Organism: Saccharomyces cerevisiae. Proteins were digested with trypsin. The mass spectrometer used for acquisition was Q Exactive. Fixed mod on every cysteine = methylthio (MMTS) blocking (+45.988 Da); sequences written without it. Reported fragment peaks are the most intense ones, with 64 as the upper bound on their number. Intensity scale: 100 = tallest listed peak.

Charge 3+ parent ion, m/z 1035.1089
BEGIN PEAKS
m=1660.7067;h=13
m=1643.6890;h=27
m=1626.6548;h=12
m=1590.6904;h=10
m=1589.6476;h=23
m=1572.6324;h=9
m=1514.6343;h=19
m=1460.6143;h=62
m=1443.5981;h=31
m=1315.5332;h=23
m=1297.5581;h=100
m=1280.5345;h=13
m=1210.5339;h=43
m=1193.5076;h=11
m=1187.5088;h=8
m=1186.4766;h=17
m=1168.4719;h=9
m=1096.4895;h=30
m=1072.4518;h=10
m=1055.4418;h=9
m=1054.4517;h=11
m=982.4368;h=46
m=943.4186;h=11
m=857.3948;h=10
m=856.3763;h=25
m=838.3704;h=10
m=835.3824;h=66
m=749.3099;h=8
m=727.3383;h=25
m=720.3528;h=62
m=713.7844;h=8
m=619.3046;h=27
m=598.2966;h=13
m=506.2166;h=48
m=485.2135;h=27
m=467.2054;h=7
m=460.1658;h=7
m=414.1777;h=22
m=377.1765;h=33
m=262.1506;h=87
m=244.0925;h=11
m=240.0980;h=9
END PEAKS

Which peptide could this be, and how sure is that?
EFHALEESENEQAEYSNNFDTIEDSR, 99%

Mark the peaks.
244.0925: int(EN), 262.1506: y2, 377.1765: y3, 414.1777: b3, 460.1658: int(ESEN), 467.2054: b4-H2O, 485.2135: b4, 506.2166: y4, 598.2966: b5, 619.3046: y5, 713.7844: b12-NH3++, 720.3528: y6, 727.3383: b6, 749.3099: b13-NH3++, 835.3824: y7, 838.3704: b7-H2O, 856.3763: b7, 943.4186: b8, 982.4368: y8, 1054.4517: b9-H2O, 1072.4518: b9, 1096.4895: y9, 1168.4719: b10-H2O, 1193.5076: y10-NH3, 1210.5339: y10, 1280.5345: y11-NH3, 1297.5581: y11, 1315.5332: b11, 1443.5981: b12, 1460.6143: y12, 1514.6343: b13, 1572.6324: y13-NH3, 1589.6476: y13, 1626.6548: b14-NH3, 1643.6890: b14, 1660.7067: y14

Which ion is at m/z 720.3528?
The ion y6 gives the peak at m/z 720.3528; it corresponds to the last 6 residues (TIEDSR), charge 1+.